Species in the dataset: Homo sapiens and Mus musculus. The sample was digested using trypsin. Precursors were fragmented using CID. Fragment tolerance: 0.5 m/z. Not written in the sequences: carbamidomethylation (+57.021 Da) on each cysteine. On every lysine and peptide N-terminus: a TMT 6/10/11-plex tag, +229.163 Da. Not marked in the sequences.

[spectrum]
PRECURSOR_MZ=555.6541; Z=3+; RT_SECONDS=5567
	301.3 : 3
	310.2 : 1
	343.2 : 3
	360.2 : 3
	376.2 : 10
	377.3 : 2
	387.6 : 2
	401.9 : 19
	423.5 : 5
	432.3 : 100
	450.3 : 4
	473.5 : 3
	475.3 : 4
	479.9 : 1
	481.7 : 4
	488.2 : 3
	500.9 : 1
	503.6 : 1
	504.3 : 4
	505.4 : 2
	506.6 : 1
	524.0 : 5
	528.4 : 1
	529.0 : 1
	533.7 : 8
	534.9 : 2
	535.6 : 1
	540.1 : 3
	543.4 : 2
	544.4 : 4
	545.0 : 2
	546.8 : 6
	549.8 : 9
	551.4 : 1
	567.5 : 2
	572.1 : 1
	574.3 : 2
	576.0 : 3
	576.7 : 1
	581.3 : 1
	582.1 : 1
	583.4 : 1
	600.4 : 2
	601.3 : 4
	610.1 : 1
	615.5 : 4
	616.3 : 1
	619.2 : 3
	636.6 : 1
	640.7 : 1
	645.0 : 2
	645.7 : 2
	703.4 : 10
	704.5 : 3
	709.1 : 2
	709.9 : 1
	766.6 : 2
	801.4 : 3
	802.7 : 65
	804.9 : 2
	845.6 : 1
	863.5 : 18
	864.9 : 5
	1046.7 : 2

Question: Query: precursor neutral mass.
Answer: It is 1663.940 Da, since (m/z − 1.00728) × 3 gives that value.

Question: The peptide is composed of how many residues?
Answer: 10 residues.

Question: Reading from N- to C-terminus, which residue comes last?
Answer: Lysine (K)

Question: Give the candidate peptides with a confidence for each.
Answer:
* QITMVPFDQK, 98%

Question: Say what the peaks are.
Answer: 376.2 [y1], 504.3 [y2], 619.2 [y3], 863.5 [y5], 432.3 [y5++], 481.7 [y6++], 703.4 [b4], 401.9 [b5++], 450.3 [b6++], 601.3 [y3-H2O], 544.4 [a3], 549.8 [p-H2O+++], 377.3 [y1 isotope], 505.4 [y2 isotope], 704.5 [b4 isotope]

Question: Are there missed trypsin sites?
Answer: Count: 0.